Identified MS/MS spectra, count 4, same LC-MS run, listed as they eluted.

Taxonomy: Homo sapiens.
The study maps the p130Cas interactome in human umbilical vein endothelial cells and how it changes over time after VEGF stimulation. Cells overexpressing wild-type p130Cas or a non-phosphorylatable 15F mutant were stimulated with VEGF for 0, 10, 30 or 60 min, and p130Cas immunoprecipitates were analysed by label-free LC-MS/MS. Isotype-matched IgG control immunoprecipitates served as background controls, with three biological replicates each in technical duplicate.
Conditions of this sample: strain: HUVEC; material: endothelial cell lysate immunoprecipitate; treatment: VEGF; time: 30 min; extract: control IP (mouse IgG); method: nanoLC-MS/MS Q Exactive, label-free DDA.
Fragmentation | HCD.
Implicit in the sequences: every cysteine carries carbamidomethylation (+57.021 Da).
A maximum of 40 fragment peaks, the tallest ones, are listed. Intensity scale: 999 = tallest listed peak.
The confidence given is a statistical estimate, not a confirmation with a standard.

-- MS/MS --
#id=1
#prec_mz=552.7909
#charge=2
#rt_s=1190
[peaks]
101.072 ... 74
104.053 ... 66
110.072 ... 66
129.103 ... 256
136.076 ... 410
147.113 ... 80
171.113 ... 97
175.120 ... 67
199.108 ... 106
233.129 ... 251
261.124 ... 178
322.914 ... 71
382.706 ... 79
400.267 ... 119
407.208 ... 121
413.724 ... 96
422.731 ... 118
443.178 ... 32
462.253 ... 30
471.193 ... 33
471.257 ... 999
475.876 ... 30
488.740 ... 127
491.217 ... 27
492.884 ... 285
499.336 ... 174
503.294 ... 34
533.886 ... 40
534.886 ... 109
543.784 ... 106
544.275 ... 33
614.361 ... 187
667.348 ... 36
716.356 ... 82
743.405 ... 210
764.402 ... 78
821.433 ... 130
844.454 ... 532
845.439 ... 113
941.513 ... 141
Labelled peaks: 147.113 [y1], 400.267 [y3], 499.336 [y4], 614.361 [y5], 743.405 [y6], 844.454 [y7], 422.731 [y7 2+], 941.513 [y8], 471.257 [y8 2+], 261.124 [b2], 491.217 [b4], 129.103 [y1-H2O], 413.724 [y7-H2O 2+], 462.253 [y8-H2O 2+], 233.129 [a2], 543.784 [precursor-H2O 2+], 544.275 [precursor-NH3 2+], 171.113 [internal PT-CO], 199.108 [internal PT], 443.178 [internal PTED], 136.076 [Imm-Y]
Best match: YPTEDVPRK
Confidence: 99%
Other contenders: none
Matched intensity: 72%
Protein match: Large ribosomal subunit protein eL6 (RPL6, Q02878)

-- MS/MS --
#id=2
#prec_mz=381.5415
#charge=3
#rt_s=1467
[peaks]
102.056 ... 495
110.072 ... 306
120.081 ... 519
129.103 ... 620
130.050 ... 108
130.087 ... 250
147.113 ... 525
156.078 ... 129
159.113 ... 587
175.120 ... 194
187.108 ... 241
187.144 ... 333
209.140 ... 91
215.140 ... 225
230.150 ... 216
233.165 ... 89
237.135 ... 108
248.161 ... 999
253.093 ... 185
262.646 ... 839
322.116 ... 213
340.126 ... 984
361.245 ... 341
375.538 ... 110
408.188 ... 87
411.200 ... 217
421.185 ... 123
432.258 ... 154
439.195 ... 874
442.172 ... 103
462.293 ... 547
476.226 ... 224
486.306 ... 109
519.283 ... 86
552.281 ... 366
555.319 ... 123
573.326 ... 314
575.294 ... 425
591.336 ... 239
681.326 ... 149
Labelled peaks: 147.113 [y1], 248.161 [y2], 361.245 [y3], 462.293 [y4], 591.336 [y5], 340.126 [b3], 439.195 [b4], 552.281 [b5], 681.326 [b6], 129.103 [y1-H2O], 130.087 [y1-NH3], 230.150 [y2-H2O], 573.326 [y5-H2O], 519.283 [y9-H2O 2+], 322.116 [b3-H2O], 421.185 [b4-H2O], 411.200 [a4], 375.538 [precursor-H2O 3+], 187.144 [internal TL-CO], 209.140 [internal HV-CO], 215.140 [internal TL], 237.135 [internal HV], 253.093 [internal DH], 102.056 [Imm-E], 110.072 [Imm-H]
Best match: SDHVIETLTK
Confidence: 99%
Other contenders: none
Matched intensity: 69%
Protein match: Unconventional myosin-Ic (MYO1C, O00159)

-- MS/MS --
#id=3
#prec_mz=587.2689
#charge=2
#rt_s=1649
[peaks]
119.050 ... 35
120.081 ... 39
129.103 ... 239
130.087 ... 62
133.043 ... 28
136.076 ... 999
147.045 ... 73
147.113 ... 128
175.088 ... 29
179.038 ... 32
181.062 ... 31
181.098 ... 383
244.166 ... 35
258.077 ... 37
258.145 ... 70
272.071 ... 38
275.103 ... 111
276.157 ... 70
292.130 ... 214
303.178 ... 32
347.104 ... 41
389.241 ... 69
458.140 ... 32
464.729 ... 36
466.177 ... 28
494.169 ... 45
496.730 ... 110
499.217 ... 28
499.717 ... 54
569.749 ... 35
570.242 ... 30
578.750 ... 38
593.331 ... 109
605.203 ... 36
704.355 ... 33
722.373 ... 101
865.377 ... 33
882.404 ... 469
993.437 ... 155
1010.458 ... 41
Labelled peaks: 147.113 [y1], 276.157 [y2], 389.241 [y3], 593.331 [y5], 722.373 [y6], 882.404 [y7], 1010.458 [y8], 292.130 [b2], 129.103 [y1-H2O], 130.087 [y1-NH3], 258.145 [y2-H2O], 865.377 [y7-NH3], 993.437 [y8-NH3], 496.730 [y8-H2O 2+], 275.103 [b2-NH3], 578.750 [precursor-NH3 2+], 347.104 [internal CEG], 494.169 [internal CEGF], 120.081 [Imm-F], 133.043 [Imm-C(cam)], 136.076 [Imm-Y]
Best match: YQCEGFLEK
Confidence: 99%
Other contenders: none
Matched intensity: 75%
Protein match: Unconventional myosin-Va (MYO5A, Q9Y4I1)

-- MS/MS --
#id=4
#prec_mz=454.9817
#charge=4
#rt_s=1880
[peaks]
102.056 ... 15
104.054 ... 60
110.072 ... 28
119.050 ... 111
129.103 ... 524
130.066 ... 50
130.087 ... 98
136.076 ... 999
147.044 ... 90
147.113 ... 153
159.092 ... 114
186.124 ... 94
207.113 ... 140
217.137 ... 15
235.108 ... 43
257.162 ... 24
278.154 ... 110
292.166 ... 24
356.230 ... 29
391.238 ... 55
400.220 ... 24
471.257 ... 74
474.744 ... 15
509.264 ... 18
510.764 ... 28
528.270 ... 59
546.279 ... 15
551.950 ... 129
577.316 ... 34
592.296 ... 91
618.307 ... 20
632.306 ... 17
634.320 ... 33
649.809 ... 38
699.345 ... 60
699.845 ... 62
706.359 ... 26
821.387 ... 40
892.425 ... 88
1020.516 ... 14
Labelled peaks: 147.113 [y1], 278.154 [y2], 391.238 [y3], 577.316 [y4], 706.359 [y5], 821.387 [y6], 892.425 [y7], 1020.516 [y8], 510.764 [y8 2+], 592.296 [y9 2+], 649.809 [y10 2+], 699.345 [y11 2+], 509.264 [y12 3+], 528.270 [y13 3+], 551.950 [y14 3+], 235.108 [b2], 634.320 [b6], 129.103 [y1-H2O], 130.087 [y1-NH3], 207.113 [a2], 186.124 [internal GK], 257.162 [internal AGK], 292.166 [internal YK], 356.230 [internal AGKV], 400.220 [internal GKVD], 102.056 [Imm-E], 104.054 [Imm-M], 136.076 [Imm-Y], 159.092 [Imm-W], 699.845 [y11 2+ iso1]
Best match: YAGKVDYKAN[Deamidated]EWLMK
Confidence: 99%
Other contenders: none
Matched intensity: 88%
Protein match: Myosin-14 (MYH14, Q7Z406)